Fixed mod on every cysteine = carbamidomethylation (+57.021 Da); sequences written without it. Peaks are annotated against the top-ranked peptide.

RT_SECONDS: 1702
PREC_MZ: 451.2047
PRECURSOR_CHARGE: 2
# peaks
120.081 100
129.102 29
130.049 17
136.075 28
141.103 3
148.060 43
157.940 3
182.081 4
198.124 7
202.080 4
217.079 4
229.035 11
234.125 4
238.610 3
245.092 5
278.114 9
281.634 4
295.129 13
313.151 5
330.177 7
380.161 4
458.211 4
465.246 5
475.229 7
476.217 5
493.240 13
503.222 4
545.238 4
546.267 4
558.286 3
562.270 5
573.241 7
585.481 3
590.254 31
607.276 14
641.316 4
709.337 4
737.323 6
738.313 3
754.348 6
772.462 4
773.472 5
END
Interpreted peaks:
- Imm-F, 120.081
- y1-H2O+, 130.049
- Imm-Y, 136.075
- y1+, 148.060
- b2-H2O+, 198.124
- int SN, 202.080
- b4-NH3++, 238.610
- int NY, 278.114
- y2+, 295.129
- b3-NH3+, 313.151
- b3+, 330.177
- a4+, 465.246
- b4-H2O+, 475.229
- b4-NH3+, 476.217
- b4+, 493.240
- b5-NH3+, 590.254
- b5+, 607.276
- b6-NH3+, 737.323
- b6+, 754.348
Ranking:
1. KSNYNFE	98%
Mods: none
Calculated monoisotopic mass: 900.3977 Da
Cleavages seen: 4 of 6
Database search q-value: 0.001
Protein: GTP-binding nuclear protein Ran (RAN, P62826)
Location: 152-158
Organism: Homo sapiens
Precursor neutral mass: 900.395 Da

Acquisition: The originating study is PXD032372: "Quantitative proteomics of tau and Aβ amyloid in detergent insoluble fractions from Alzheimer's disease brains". The sample is from Homo sapiens. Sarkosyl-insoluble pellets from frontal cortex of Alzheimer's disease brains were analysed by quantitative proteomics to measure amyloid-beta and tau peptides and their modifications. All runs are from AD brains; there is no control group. Sample conditions: material: frontal cortex; clinical group: Alzheimer's disease. Proteins were proteolysed with Lys-N. Run on Orbitrap Eclipse, fragmented with HCD.